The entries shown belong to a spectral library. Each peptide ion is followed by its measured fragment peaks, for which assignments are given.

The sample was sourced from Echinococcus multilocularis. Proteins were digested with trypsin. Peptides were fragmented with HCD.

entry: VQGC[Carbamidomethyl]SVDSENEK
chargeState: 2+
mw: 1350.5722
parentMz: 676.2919
mzs: [101.072,110.072,117.094,117.103,124.936,129.103,130.087,133.043,147.113,157.060,168.078,175.118,183.113,186.088,194.081,200.140,211.108,214.084,218.059,228.134,240.135,244.093,258.147,268.130,285.158,302.181,302.637,305.088,307.103,325.114,329.092,346.118,354.179,373.173,386.148,390.198,398.115,416.127,417.194,487.195,497.183,501.228,519.241,575.198,606.274,617.757,658.780,704.276,721.300,820.371,889.386,907.401,978.340,1049.419,1050.397,1067.436,1086.936,1089.398,1106.436,1107.429,1124.454,1136.468,1235.470,1236.506]
intensities: [5,12,4,61,3,16,6,7,13,3,3,3,3,8,13,8,42,3,5,69,4,4,5,4,15,5,15,3,6,5,15,5,4,6,4,20,5,3,4,4,4,3,8,5,39,13,3,4,44,20,4,36,4,3,4,10,3,3,5,6,100,5,11,3]
label: ["imm(Q)",null,null,null,null,"y1-H2O","y1-NH3","imm(C(cam))","y1",null,null,null,null,"int. QG",null,"a2","b2-NH3",null,"int. GC[Carbamidomethyl]","b2",null,"int. EN","y2-H2O","b3-NH3","b3",null,null,null,null,null,null,"int. QGC[Carbamidomethyl]",null,"y3-NH3",null,"y3",null,null,null,null,null,"y4-H2O","y4",null,"y5","y11-H2O(2+)",null,"y6-NH3","y6","y7","y8-H2O","y8",null,"y9-H2O","y9-NH3","y9",null,null,"y10-H2O","y10-NH3","y10",null,null,null]
Posterior probability: 99%